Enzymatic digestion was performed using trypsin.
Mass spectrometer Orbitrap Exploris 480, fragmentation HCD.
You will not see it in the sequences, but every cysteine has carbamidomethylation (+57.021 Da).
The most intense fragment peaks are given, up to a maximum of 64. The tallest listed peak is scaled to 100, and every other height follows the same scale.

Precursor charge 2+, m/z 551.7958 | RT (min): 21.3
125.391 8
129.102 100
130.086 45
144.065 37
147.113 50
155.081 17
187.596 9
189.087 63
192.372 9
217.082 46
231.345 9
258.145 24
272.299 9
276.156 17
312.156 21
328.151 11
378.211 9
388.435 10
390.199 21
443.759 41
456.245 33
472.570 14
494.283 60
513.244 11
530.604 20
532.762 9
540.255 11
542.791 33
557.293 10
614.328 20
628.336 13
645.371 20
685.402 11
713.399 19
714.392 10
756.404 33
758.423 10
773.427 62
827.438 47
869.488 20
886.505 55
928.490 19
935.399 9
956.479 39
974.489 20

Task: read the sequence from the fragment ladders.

From precursor m/z 551.7958 and charge 2+, the neutral mass comes to 1101.577 Da.

y-ion ladder, read starting at the C-terminus, from H2O plus a proton (19.018):
y1 147.113: +128.095 = K
y2 276.156: +129.043 = E
y3 390.199: +114.043 = N
y5 645.371: +255.172 = a gap that may be R + V (this step gives no order)
y6 773.427: +128.056 = Q
y7 886.505: +113.078 = L/I
MH+ - last y ion: 216.08 = a gap that may be D + T, or E + S (this step gives no order)

Starting from a proton (1.007), the b series reads from the N-terminus:
b2 217.082: +216.075 = a gap that may be D + T, or E + S (this step gives no order)
b 614.328: +397.246 = a gap of unknown composition
b 713.399: +99.071 = V
b 827.438: +114.039 = N
b 956.479: +129.041 = E
Final b -> MH+ less water: 128.09 = K

Given the precursor mass, the b ion at 614.328 and the y ion at 645.371 break bonds that are 156.11 apart: R

Reading, N- to C-terminus: [216.075]LQRVNEK (unresolved stretches are given as masses). L stands for leucine or isoleucine, which have the same mass.

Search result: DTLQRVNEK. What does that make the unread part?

DT accounts for the 216.075 gap (calc. 216.075).
Peptide mass: 1101.578 Da (calculated).

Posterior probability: 99%
Identified fragments:
y1-H2O: 129.102
y1-NH3: 130.086
y1: 147.113
a2: 189.087
b2: 217.082
y2-H2O: 258.145
y2: 276.156
b3-H2O: 312.156
y6-H2O++: 378.211
y3: 390.199
y7++: 443.759
y8++: 494.283
precursor-H2O++: 542.791
b5: 614.328
y5-NH3: 628.336
y5: 645.371
a6: 685.402
b6: 713.399
y6-NH3: 756.404
y6: 773.427
b7: 827.438
y7-NH3: 869.488
y7: 886.505
a8: 928.490
b8: 956.479